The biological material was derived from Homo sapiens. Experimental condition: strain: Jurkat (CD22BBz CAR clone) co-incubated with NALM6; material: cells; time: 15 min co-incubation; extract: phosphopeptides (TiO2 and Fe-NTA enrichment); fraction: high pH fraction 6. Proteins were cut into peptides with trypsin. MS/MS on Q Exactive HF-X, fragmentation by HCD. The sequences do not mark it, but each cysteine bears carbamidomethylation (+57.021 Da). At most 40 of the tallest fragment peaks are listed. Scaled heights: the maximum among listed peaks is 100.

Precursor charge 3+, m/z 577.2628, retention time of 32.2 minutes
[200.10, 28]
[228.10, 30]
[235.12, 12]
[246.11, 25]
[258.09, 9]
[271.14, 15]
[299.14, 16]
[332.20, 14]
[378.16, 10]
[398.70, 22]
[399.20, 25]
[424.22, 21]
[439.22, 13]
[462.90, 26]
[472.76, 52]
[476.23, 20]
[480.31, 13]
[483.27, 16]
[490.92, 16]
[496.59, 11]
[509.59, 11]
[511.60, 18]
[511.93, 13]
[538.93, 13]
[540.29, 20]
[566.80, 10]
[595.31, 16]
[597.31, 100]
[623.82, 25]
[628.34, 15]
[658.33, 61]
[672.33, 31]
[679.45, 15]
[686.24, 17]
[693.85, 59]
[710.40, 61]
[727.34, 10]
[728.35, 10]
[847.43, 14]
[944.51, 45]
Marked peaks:
y5	483.27
y6 +G	540.29
y7 +G	597.31
y8 +L	710.40
y10 +PH	944.51
y10++	472.76
y12++ +ST	566.80
y13++ +G	595.31
y14++ +G	623.82
b3 +SGT	246.11
y15-H3PO4++	658.33
y16-H3PO4++	693.85
b3-H2O	228.10
b4-H2O	299.14
int PH	235.12
Leading candidate: SGTAS(+79.97)GGSTPHLGGPGPGR
Confidence: confident
Next best: n/a
Theoretical neutral mass: 1728.7581 Da
Matched intensity: 57%
Bond coverage: 9 of 18
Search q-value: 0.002
From protein: B-cell lymphoma/leukemia 11B (BCL11B, Q9C0K0)